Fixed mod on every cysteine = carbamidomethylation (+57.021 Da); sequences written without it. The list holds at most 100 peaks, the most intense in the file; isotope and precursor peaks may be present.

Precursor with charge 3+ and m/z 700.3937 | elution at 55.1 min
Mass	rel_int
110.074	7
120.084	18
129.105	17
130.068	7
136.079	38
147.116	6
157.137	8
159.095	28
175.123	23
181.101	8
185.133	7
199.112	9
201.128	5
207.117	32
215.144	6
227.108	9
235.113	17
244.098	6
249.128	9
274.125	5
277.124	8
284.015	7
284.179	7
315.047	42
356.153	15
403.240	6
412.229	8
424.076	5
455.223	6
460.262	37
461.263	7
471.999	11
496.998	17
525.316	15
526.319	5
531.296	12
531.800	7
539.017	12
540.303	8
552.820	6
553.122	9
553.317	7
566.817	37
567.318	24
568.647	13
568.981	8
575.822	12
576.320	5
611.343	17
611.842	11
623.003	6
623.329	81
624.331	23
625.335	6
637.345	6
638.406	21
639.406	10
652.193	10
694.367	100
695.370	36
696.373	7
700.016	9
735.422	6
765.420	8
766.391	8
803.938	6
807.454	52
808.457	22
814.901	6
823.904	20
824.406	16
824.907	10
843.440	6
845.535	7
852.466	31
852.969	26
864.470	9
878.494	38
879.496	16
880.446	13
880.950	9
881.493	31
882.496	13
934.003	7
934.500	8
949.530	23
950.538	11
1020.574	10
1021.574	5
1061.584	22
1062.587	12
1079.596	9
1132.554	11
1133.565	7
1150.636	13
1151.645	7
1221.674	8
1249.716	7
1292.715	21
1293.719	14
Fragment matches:
1079.596 → b9
540.303 → b9^2
1150.636 → b10 +A
575.822 → b10^2
1221.674 → b11 +A
611.343 → b11^2
1292.715 → b12 +A
864.470 → b7-NH3
1061.584 → b9-H2O
531.296 → b9-H2O^2
566.817 → b10-H2O^2
531.800 → b9-H2O^2 13C
567.318 → b10-H2O^2 13C
576.320 → b10^2 13C
611.842 → b11^2 13C
1062.587 → b9-H2O 13C
1151.645 → b10 13C
1293.719 → b12 13C
Candidate peptides:
- [+43.0058]-VLRIINEPTAAAIAYGLDR [60%]
Neutral mass: 2098.159 Da

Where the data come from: Sample species: Homo sapiens. MS2 fragmentation method: HCD.